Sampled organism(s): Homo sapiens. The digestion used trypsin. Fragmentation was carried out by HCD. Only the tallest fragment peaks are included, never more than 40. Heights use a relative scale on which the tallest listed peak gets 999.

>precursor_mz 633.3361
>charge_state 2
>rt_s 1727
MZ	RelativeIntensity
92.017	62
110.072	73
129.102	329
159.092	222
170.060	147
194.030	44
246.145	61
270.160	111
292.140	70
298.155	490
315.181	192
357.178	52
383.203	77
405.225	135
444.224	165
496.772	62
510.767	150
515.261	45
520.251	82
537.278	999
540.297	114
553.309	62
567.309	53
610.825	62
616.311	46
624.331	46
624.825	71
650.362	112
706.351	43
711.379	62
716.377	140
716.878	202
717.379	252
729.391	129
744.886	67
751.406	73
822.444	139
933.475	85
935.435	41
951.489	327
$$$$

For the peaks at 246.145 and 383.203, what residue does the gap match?
A gap of 137.058 fits histidine (H), residue mass 137.059.

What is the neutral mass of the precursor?
The expression (m/z − 1.00728) × 2 evaluates to 1264.658 Da.

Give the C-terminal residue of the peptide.
Asparagine (N)

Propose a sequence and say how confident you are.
{"WKEATIPGHLN": 0.99}

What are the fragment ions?
y2 (246.15) | y3 (383.20) | y5 (537.28) | y6 (650.36) | y7 (751.41) | y8 (822.44) | y9 (951.49) | y10²⁺ (540.30) | b2 (315.18) | b3 (444.22) | b4 (515.26) | b5 (616.31) | b6 (729.39) | b9²⁺ (510.77) | b10²⁺ (567.31) | y5-NH3 (520.25) | y9-H2O (933.48) | b2-NH3 (298.16) | b6-H2O (711.38) | parent-H2O²⁺ (624.33) | parent-NH3²⁺ (624.83) | internal PGH (292.14) | internal IPGH (405.23) | immonium H (110.07) | immonium W (159.09)

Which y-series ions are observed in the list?
y2, y3, y5, y6, y7, y8, y9 and y10.

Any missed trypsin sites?
Number missed: 1, directly after K2.

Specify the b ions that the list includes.
b2, b3, b4, b5, b6, b9 and b10.

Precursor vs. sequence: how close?
The error is +1.0 ppm, given a calculated m/z of 633.3355.